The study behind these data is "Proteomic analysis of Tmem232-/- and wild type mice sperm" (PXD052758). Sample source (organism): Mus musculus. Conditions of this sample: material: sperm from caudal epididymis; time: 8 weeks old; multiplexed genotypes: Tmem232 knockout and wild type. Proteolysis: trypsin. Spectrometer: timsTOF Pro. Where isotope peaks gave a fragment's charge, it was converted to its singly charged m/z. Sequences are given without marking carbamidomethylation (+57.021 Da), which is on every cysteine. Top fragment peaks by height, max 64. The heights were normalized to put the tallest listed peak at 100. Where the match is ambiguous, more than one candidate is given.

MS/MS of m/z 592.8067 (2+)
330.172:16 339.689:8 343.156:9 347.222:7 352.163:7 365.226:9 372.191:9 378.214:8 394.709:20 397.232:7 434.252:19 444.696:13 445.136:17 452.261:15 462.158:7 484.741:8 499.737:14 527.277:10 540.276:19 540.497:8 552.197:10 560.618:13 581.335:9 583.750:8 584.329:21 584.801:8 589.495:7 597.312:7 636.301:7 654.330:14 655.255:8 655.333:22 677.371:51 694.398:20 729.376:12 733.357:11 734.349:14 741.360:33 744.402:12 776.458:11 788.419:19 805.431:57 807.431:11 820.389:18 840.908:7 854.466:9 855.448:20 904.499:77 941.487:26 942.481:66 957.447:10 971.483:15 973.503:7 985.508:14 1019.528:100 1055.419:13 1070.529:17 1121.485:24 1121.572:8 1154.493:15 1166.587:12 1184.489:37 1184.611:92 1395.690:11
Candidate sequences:
1. KVHSPQQVDF (0.99)
Modified residues: none
Formula: C53H81N15O16
Theoretical neutral mass: 1183.5986 Da
Precursor error: +0.2 ppm
Intensity explained: 42%
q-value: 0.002
Protein match: Myosin light chain kinase, smooth muscle (Mylk, Q6PDN3)
Taxon: Mus musculus
Neutral mass: 1183.599 Da
Residues whose order the peaks leave open: K1-V2
Peak labels:
636.30	y5
733.36	y6
820.39	y7
957.45	y8
365.23	b3
452.26	b4
677.37	b6
805.43	b7
904.50	b8
1019.53	b9
347.22	b3-H2O
434.25	b4-H2O
788.42	b7-NH3
394.71	b7-NH3++
1184.61	precursor